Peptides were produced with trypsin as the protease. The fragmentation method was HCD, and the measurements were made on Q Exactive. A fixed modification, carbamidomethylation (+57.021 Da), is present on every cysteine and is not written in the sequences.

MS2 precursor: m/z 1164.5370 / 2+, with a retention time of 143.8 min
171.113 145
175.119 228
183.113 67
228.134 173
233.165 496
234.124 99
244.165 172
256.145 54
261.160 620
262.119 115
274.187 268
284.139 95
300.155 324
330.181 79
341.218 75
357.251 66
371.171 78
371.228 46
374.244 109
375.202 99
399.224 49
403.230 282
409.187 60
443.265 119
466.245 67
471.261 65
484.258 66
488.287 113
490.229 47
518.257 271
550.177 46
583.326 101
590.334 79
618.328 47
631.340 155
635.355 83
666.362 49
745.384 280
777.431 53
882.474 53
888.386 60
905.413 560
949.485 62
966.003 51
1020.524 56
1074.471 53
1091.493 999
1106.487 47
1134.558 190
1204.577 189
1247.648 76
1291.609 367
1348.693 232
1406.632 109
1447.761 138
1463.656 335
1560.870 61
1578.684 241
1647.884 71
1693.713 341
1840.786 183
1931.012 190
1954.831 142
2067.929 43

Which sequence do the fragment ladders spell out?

The precursor has m/z 1164.5370 and charge 2+, which gives a neutral mass of 2327.059 Da.

y series, C-terminal residue first, counted from water plus a proton (19.018):
y1 175.119: +156.101 = R
y2 274.187: +99.068 = V
y3 403.230: +129.043 = E
y4 518.257: +115.027 = D
y5 631.340: +113.083 = L/I
y6 745.384: +114.044 = N
y7 905.413: +160.029 = C(+57.02)
y8 1091.493: +186.080 = W
y9 1204.577: +113.084 = L/I
y10 1291.609: +87.032 = S
y11 1406.632: +115.023 = D
y12 1463.656: +57.024 = G
y13 1578.684: +115.028 = D
y14 1693.713: +115.029 = D
y15 1840.786: +147.073 = F
y16 1954.831: +114.045 = N
Gap from the last y ion to MH+: 373.24 = an unassigned stretch

b ladder from the N-terminus, baseline proton = 1.007:
b2 261.160: +260.153 = perhaps F + L/I (order unknown)
b3 374.244: +113.084 = L/I
b4 488.287: +114.043 = N
b5 635.355: +147.068 = F

Together the steps give [260.153]LNFDDGDSLWCNLDEVR, with each open stretch written as its mass. Mass does not tell L from I, so L stands for either.

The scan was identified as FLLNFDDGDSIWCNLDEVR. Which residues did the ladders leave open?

FL weighs 260.152, for the gap of 260.153.
Whole peptide: calculated 2327.053 Da, measured 2327.059.

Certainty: 99%
Fragment ions: 175.119: y1, 228.134: internal LN, 233.165: a2, 234.124: internal NF-CO, 261.160: b2, 262.119: internal NF, 274.187: y2, 341.218: internal LLN, 374.244: b3, 375.202: internal LNF, 403.230: y3, 471.261: b4-NH3, 488.287: b4, 490.229: internal LNFD, 518.257: y4, 618.328: b5-NH3, 631.340: y5, 635.355: b5, 745.384: y6, 888.386: y7-NH3, 905.413: y7, 1074.471: y8-NH3, 1091.493: y8, 1106.487: b10-H2O, 1204.577: y9, 1291.609: y10, 1406.632: y11, 1463.656: y12, 1578.684: y13, 1693.713: y14, 1840.786: y15, 1954.831: y16